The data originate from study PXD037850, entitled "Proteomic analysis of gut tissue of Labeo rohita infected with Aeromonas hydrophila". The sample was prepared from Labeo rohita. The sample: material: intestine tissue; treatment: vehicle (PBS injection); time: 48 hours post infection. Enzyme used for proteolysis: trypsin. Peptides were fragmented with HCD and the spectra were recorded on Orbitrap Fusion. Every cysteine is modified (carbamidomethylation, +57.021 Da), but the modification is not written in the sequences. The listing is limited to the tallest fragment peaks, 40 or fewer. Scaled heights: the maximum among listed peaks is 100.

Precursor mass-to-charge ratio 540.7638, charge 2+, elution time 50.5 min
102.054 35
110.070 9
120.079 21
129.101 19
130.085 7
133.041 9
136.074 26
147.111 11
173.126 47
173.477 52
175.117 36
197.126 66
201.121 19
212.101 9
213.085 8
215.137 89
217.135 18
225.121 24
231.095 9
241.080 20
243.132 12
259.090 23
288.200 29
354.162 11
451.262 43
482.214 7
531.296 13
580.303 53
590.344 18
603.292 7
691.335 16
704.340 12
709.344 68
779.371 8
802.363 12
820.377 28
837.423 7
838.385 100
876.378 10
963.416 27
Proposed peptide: ELEEEYLR, 99%
Mods: none | Elemental formula: C47H73N11O18 | Theoretical neutral mass: 1079.5135 Da | Precursor mass error: -0.4 ppm | Share of listed intensity explained: 60% | Bond coverage: 6 of 7 | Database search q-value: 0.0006 | Precursor neutral mass: 1079.513 Da | Order taken from the database: E1-L2
Fragment assignments: y6 = 838.385 | a2 = 215.137 | y5 = 709.344 | y4 = 580.303 | y3 = 451.262 | y1 = 175.117 | a1 = 102.054 | y2 = 288.200 | y6-H2O = 820.377 | imm. Y = 136.074 | b2-H2O = 225.121 | int(EE) = 259.090 | int(EE-H2O) = 241.080 | y5-H2O = 691.335 | b2 = 243.132 | b3-H2O = 354.162 | int(EE-CO) = 231.095